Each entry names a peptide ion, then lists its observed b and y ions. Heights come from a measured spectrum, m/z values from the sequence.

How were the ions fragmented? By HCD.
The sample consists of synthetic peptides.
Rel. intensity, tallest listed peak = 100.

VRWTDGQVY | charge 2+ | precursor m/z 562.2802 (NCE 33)
mz 182.081 abund 55 [y1+]
mz 256.177 abund 5 [b2+]
mz 281.150 abund 11 [y2+]
mz 358.180 abund 7 [b6++]
mz 422.209 abund 5 [b7++]
mz 442.256 abund 1 [b3+]
mz 471.743 abund 2 [b8++]
mz 543.304 abund 6 [b4+]
mz 658.331 abund 23 [b5+]
mz 715.352 abund 15 [b6+]
mz 843.411 abund 100 [b7+]
mz 942.479 abund 19 [b8+]

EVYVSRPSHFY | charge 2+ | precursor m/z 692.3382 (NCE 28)
mz 182.081 abund 40 [y1+]
mz 229.118 abund 60 [b2+]
mz 329.150 abund 40 [y2+]
mz 392.182 abund 30 [b3+]
mz 496.751 abund 10 [y8++]
mz 528.267 abund 70 [b9++]
mz 578.282 abund 60 [b5+]
mz 601.801 abund 70 [b10++]
mz 627.817 abund 10 [y10++]
mz 650.293 abund 20 [y5+]
mz 734.383 abund 30 [b6+]
mz 893.426 abund 70 [y7+]
mz 918.468 abund 20 [b8+]
mz 992.495 abund 60 [y8+]
mz 1055.527 abund 60 [b9+]
mz 1155.558 abund 100 [y9+]

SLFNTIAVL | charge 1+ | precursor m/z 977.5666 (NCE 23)
mz 201.123 abund 1 [b2+]
mz 348.192 abund 2 [b3+]
mz 415.292 abund 2 [y4+]
mz 462.235 abund 8 [b4+]
mz 516.339 abund 5 [y5+]
mz 563.282 abund 39 [b5+]
mz 676.366 abund 56 [b6+]
mz 747.404 abund 67 [b7+]
mz 777.451 abund 5 [y7+]
mz 846.472 abund 100 [b8+]

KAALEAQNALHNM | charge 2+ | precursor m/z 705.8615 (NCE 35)
mz 150.058 abund 5 [y1+]
mz 200.139 abund 15 [b2+]
mz 264.101 abund 20 [y2+]
mz 271.176 abund 17 [b3+]
mz 384.261 abund 16 [b4+]
mz 401.160 abund 100 [y3+]
mz 413.725 abund 7 [b8++]
mz 449.243 abund 10 [b9++]
mz 513.303 abund 15 [b5+]
mz 514.244 abund 22 [y4+]
mz 574.315 abund 14 [b11++]
mz 584.340 abund 8 [b6+]
mz 585.281 abund 8 [y5+]
mz 631.336 abund 9 [b12++]
mz 699.324 abund 12 [y6+]
mz 712.399 abund 11 [b7+]
mz 826.442 abund 14 [b8+]
mz 827.383 abund 3 [y7+]
mz 897.479 abund 34 [b9+]
mz 898.420 abund 18 [y8+]
mz 1010.563 abund 43 [b10+]
mz 1027.463 abund 14 [y9+]
mz 1140.547 abund 8 [y10+]
mz 1211.584 abund 9 [y11+]
mz 1282.621 abund 7 [y12+]

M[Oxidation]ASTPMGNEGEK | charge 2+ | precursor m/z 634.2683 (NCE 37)
mz 147.113 abund 7 [y1+]
mz 219.080 abund 74 [b2+]
mz 276.155 abund 1 [y2+]
mz 306.112 abund 10 [b3+]
mz 333.177 abund 14 [y3+]
mz 431.192 abund 16 [y8++]
mz 462.219 abund 11 [y4+]
mz 576.262 abund 9 [y5+]
mz 633.284 abund 40 [y6+]
mz 764.324 abund 23 [y7+]
mz 861.377 abund 100 [y8+]
mz 962.425 abund 19 [y9+]
mz 1049.457 abund 19 [y10+]
mz 1120.494 abund 6 [y11+]

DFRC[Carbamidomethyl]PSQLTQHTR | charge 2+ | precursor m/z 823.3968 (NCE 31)
mz 175.119 abund 6 [y1+]
mz 263.103 abund 1 [b2+]
mz 276.167 abund 1 [y2+]
mz 413.226 abund 2 [y3+]
mz 419.204 abund 4 [b3+]
mz 579.234 abund 2 [b4+]
mz 614.299 abund 2 [y10++]
mz 642.332 abund 2 [y5+]
mz 685.817 abund 1 [b11++]
mz 692.349 abund 2 [y11++]
mz 736.341 abund 2 [b12++]
mz 755.416 abund 2 [y6+]
mz 765.883 abund 100 [y12++]
mz 1067.559 abund 9 [y9+]
mz 1227.590 abund 5 [y10+]
mz 1233.568 abund 2 [b10+]
mz 1471.675 abund 1 [b12+]

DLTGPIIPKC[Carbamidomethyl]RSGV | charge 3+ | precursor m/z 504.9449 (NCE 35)
mz 118.086 abund 2 [y1+]
mz 229.118 abund 15 [b2+]
mz 330.166 abund 2 [b3+]
mz 402.213 abund 18 [y7++]
mz 418.241 abund 1 [y4+]
mz 458.755 abund 8 [y8++]
mz 563.824 abund 12 [y10++]
mz 578.271 abund 7 [y5+]
mz 592.334 abund 15 [y11++]
mz 642.858 abund 25 [y12++]
mz 706.366 abund 5 [y6+]
mz 803.419 abund 100 [y7+]
mz 916.503 abund 12 [y8+]
mz 1029.587 abund 3 [y9+]

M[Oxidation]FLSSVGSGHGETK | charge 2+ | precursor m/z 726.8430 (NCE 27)
mz 147.113 abund 3 [y1+]
mz 248.160 abund 13 [y2+]
mz 295.111 abund 55 [b2+]
mz 408.195 abund 74 [b3+]
mz 434.225 abund 11 [y4+]
mz 495.227 abund 14 [b4+]
mz 523.249 abund 5 [y11++]
mz 571.283 abund 7 [y5+]
mz 579.791 abund 11 [y12++]
mz 582.259 abund 3 [b5+]
mz 603.266 abund 2 [b12++]
mz 628.305 abund 9 [y6+]
mz 653.325 abund 5 [y13++]
mz 681.328 abund 5 [b6+]
mz 715.337 abund 11 [y7+]
mz 738.349 abund 2 [b7+]
mz 772.358 abund 65 [y8+]
mz 871.427 abund 23 [y9+]
mz 958.459 abund 43 [y10+]
mz 1019.461 abund 5 [b10+]
mz 1045.491 abund 100 [y11+]
mz 1076.483 abund 2 [b11+]
mz 1158.575 abund 44 [y12+]
mz 1205.526 abund 7 [b12+]
mz 1305.643 abund 5 [y13+]
mz 1306.573 abund 3 [b13+]

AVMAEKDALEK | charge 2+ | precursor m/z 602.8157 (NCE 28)
mz 147.113 abund 15 [y1+]
mz 171.113 abund 26 [b2+]
mz 276.155 abund 7 [y2+]
mz 302.153 abund 11 [b3+]
mz 373.190 abund 5 [b4+]
mz 389.239 abund 3 [y3+]
mz 452.243 abund 9 [y8++]
mz 460.277 abund 12 [y4+]
mz 502.233 abund 2 [b5+]
mz 517.763 abund 100 [y9++]
mz 567.297 abund 17 [y10++]
mz 575.304 abund 8 [y5+]
mz 703.398 abund 13 [y6+]
mz 745.355 abund 8 [b7+]
mz 816.392 abund 5 [b8+]
mz 832.441 abund 19 [y7+]
mz 903.478 abund 42 [y8+]
mz 929.476 abund 7 [b9+]
mz 1034.519 abund 50 [y9+]
mz 1058.519 abund 9 [b10+]